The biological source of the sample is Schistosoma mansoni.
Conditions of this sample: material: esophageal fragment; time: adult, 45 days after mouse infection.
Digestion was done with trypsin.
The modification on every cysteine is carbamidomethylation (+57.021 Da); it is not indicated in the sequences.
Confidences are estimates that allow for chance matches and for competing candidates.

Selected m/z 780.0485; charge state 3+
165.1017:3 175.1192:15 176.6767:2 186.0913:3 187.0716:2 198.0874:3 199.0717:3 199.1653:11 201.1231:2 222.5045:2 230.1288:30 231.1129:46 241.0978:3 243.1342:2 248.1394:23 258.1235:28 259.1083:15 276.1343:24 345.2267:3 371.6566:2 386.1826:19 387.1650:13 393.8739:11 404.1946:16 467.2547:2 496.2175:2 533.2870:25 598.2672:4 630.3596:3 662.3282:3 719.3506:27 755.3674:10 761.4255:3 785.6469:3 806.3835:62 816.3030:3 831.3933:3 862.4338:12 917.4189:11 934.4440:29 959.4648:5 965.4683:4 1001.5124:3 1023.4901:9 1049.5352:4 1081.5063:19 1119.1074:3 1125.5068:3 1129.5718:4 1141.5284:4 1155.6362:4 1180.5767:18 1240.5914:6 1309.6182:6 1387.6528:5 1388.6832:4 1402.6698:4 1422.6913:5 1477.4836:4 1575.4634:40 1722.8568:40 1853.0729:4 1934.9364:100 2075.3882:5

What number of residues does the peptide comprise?
Number of residues: 21.

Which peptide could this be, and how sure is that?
{"QFQPDSGRIEVFQSGEGMGIR": 0.99}

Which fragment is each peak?
175.12 y1, 187.07 internal GE, 243.13 internal IE, 248.14 a2, 258.12 b2-H2O, 259.11 b2-NH3, 276.13 b2, 345.23 y3, 386.18 b3-H2O, 387.17 b3-NH3, 404.19 b3, 533.29 y5, 598.27 b5-H2O, 662.33 y6, 719.35 y7, 806.38 y8, 917.42 y9-NH3, 934.44 y9, 959.46 y18-NH3²⁺, 1023.49 y19-NH3²⁺, 1081.51 y10, 1141.53 b10-NH3, 1180.58 y11, 1240.59 b11-NH3, 1309.62 y12, 1387.65 b12-NH3, 1422.69 y13, 1722.86 y16, 1934.94 y18